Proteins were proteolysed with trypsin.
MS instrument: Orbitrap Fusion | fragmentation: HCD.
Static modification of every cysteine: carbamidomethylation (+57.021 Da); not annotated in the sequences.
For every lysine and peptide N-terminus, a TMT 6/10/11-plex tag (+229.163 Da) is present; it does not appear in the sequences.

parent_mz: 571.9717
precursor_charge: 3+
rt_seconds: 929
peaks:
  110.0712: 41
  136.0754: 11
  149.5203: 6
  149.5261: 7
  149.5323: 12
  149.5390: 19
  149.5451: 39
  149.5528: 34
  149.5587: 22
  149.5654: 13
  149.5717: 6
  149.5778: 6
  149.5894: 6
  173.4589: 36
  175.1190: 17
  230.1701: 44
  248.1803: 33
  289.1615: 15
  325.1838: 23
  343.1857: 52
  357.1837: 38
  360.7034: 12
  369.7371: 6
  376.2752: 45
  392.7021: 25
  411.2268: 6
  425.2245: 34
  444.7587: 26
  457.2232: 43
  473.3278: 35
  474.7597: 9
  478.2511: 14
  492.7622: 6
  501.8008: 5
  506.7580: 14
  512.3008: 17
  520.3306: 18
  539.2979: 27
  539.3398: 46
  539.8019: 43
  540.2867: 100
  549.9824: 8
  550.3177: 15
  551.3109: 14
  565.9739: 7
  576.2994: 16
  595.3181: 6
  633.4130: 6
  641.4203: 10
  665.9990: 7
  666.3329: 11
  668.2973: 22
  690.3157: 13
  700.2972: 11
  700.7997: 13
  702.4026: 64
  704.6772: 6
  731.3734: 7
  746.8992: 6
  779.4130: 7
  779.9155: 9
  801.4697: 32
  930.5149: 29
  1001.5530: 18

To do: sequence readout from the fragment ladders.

A neutral mass of 1712.893 Da follows from the precursor at m/z 571.9717 with charge 3+.

y series, C-terminal end first, starting from the mass of water plus a proton (19.018):
y1 376.2752: +357.2574 = K(+229.16)
y2 539.3398: +163.0646 = Y
y3 702.4026: +163.0628 = Y
y4 801.4697: +99.0671 = V
y5 930.5149: +129.0452 = E
y6 1001.5530: +71.0381 = A
From the last y ion up to MH+: 712.35 = an unresolved gap

Together the steps give <gap 712.35>AEVYYK, with each open stretch written as its mass.

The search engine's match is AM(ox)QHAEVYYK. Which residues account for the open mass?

712.35 Da is (tmt)-AM(ox)QH, whose residues add up to 712.353.
The whole peptide comes to 1712.896 Da, against 1712.893 measured.

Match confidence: 0.99
Peak annotations: 702.4026 (y(3)) | 539.3398 (y(2)) | 376.2752 (y(1)) | 230.1701 (tag ion) | 457.2232 (b(6)^2) | 110.0712 (H immonium) | 357.1837 (b(4)^2) | 801.4697 (y(4)) | 930.5149 (y(5)) | 392.7021 (b(5)^2) | 1001.5530 (y(6)) | 512.3008 (b(3)-CH4SO) | 576.2994 (b(3)) | 506.7580 (b(7)^2) | 136.0754 (Y immonium) | 565.9739 (precursor-H2O^3) | 492.7622 (y(6)-NH3^2)